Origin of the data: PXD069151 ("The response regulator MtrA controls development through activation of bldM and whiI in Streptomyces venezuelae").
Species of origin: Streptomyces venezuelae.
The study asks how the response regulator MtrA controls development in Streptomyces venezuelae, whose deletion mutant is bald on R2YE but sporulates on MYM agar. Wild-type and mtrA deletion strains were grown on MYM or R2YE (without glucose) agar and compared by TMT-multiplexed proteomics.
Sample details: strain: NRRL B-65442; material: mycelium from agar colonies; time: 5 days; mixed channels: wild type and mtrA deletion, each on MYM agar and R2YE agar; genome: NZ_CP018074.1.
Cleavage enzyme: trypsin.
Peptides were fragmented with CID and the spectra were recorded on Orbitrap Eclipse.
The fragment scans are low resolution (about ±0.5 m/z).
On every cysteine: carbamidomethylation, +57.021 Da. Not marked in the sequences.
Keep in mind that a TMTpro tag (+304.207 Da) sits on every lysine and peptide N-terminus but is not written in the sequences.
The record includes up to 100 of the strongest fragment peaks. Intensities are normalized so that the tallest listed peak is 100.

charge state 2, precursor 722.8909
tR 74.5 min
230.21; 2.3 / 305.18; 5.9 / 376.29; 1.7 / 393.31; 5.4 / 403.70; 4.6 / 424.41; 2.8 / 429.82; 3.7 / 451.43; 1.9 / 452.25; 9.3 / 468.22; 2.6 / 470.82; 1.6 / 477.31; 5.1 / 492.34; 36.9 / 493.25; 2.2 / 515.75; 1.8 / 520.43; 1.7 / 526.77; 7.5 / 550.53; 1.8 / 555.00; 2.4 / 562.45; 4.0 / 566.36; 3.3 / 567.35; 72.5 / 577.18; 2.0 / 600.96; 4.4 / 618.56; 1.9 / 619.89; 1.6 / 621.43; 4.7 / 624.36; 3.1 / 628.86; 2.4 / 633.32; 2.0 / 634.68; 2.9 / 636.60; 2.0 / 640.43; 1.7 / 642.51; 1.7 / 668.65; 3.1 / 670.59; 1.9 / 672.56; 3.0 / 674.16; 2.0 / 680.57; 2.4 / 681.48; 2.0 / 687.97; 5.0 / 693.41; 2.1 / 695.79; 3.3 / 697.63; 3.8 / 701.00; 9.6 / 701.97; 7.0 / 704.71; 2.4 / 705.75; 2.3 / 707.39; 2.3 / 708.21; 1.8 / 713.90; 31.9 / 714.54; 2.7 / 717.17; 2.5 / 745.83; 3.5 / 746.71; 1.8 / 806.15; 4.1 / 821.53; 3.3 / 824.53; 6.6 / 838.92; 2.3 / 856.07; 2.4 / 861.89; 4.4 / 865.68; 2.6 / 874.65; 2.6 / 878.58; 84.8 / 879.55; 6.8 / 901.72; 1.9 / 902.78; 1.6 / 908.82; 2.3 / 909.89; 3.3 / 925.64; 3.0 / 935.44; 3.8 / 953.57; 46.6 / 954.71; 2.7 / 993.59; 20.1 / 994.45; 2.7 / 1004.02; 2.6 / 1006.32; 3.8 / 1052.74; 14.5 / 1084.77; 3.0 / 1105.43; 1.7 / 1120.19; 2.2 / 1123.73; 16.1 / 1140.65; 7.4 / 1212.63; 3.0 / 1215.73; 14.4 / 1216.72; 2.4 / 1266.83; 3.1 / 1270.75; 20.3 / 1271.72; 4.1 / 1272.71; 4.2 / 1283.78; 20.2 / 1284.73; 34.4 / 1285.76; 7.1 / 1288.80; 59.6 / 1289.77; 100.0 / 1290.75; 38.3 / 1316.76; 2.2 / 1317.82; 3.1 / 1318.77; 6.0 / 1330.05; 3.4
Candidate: FDGTVEVAFR - high
Modifications: only the fixed ones; Elemental formula: C60[13C]7H102N14[15N]2O19; Mass error: -0.7 ppm; Backbone bonds with an ion: 8 of 9; Taxon: Streptomyces venezuelae; Observed mass: 1443.767 Da
Fragment annotation: y3 at 393.31, y4 at 492.34, y5 at 621.43, y7 at 821.53, y8 at 878.58, y9 at 993.59, b1 at 452.25, b2 at 567.35, b3 at 624.36, b5 at 824.53, b6 at 953.57, b7 at 1052.74, b8 at 1123.73, b9 at 1270.75, b4-H2O at 707.39, a1 at 424.41, precursor-H2O 2+ at 713.90, y4 isotope at 493.25, y8 isotope at 879.55, b6 isotope at 954.71, y9 isotope at 994.45, b9 isotope at 1271.72